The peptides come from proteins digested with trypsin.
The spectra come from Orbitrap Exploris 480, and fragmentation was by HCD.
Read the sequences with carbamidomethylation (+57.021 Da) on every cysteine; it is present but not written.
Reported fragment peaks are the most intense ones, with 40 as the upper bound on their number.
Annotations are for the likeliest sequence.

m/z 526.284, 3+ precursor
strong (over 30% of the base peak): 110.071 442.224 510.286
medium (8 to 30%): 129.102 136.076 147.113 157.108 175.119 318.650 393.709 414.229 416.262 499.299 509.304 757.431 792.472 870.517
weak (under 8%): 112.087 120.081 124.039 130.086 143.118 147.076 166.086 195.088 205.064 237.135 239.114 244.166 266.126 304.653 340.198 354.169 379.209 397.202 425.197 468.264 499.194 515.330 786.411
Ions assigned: 175.12: y(1) +R; 416.26: y(3) +IQ; 515.33: y(4) +V; 757.43: y(7) +GNA; 870.52: y(8) +I; 239.11: b(2) +TH; 318.65: b(5)(2+) +LM[Oxidation]H; 354.17: b(6)(2+) +A; 157.11: y(1)-H2O; 379.21: HAIG internal; 110.07: immonium H; 112.09: immonium R-NH3
Matches:
* THLM[Oxidation]HAIGNAVIQR: high, 99%
Modifications: oxidation on M4
Explained intensity: 28%